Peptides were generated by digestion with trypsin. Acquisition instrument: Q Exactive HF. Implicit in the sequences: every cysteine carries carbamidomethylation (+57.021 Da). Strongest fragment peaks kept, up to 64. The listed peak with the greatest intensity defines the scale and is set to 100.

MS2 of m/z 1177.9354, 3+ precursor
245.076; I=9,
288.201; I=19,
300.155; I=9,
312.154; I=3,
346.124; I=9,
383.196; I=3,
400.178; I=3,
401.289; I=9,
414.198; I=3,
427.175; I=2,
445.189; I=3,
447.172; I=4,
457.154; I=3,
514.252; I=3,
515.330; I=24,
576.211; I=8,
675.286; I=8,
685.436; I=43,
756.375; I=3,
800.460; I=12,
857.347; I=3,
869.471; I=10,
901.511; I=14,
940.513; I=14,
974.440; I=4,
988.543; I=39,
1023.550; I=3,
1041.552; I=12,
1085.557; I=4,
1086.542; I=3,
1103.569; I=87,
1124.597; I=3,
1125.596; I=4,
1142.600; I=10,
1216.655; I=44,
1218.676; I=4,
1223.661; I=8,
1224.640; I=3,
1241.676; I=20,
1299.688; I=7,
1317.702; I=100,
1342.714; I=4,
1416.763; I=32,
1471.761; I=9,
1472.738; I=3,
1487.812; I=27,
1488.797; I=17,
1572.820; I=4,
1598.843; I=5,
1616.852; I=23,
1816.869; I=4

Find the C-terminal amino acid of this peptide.
R = arginine.

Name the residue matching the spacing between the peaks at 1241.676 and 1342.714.
Here the gap is 101.038, a match for threonine (T) with its residue mass of 101.048.

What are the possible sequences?
VNGELKDLATTVTETDEVEAVTIDSTDGLNILR
ID confidence: 0.99
Other contenders: none close

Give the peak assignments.
1317.702: y12, 1103.569: y10, 1216.655: y11, 685.436: y6, 988.543: y9, 1416.763: y13, 1487.812: y14, 515.330: y4, 1616.852: y15, 1241.676: b12, 288.201: y2, 940.513: b9, 901.511: y8, 1041.552: b10, 800.460: y7, 869.471: b8, 1142.600: b11, 346.124: int ETD, 300.155: int GEL, 245.076: int DE, 401.289: y3, 1471.761: b14, 1223.661: b12-H2O, 1299.688: y12-H2O, 1598.843: y15-H2O, 1085.557: y10-H2O, 1342.714: b13, 1125.596: b11-NH3, 447.172: int TETD, 1572.820: b15, 1816.869: b17, 1086.542: y10-NH3, 1023.550: b10-H2O, 756.375: b7, 1124.597: b11-H2O, 1224.640: b12-NH3, 400.178: b4, 414.198: int NGEL

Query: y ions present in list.
y2, y3, y4, y6, y7, y8, y9, y10, y11, y12, y13, y14 and y15.

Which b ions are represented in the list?
b4, b7, b8, b9, b10, b11, b12, b13, b14, b15 and b17.

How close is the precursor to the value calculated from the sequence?
Error in ppm: +0.1 (calculated m/z 1177.9353).

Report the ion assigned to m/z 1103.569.
m/z 1103.569: y10, the last 10 residues (DSTDGLNILR), charge 1+.